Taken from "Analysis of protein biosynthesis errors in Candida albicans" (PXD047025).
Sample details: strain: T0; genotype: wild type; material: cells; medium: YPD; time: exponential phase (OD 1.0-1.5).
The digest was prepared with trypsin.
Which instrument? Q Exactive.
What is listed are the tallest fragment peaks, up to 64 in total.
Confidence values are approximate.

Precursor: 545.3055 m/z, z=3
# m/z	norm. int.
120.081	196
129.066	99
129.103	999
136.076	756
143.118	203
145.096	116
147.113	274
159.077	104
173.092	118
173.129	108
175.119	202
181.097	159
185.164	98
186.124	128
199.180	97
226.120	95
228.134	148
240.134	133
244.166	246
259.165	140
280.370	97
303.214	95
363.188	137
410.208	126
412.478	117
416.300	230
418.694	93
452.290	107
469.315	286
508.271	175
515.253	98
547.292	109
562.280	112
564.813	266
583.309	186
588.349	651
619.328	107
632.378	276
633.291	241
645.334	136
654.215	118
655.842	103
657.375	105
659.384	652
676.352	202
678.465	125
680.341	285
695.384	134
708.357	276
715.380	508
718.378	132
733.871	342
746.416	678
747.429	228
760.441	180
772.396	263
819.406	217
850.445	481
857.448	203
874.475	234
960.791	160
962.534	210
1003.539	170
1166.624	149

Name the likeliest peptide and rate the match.
KLNIYQQSAGDLKR
Posterior probability: 99%

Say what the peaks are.
136.08 = Imm-Y; 175.12 = y1; 303.21 = y2; 416.30 = y3; 452.29 = b4-17; 469.32 = b4; 583.31 = y10^2+; 588.35 = y5; 632.38 = b5; 659.38 = y6; 746.42 = y7; 760.44 = b6; 857.45 = y8-17; 874.48 = y8

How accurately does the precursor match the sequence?
Calculated m/z 545.3055 implies an error of -0.1 ppm.

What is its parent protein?
Nucleolar protein 16 (NOP16, Q59YD8), residues 194 to 207.

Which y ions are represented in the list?
y1, y2, y3, y5, y6, y7, y8 and y10.

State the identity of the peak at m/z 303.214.
Ion y2 is the peak at m/z 303.214: the last 2 residues (KR), charge 1+.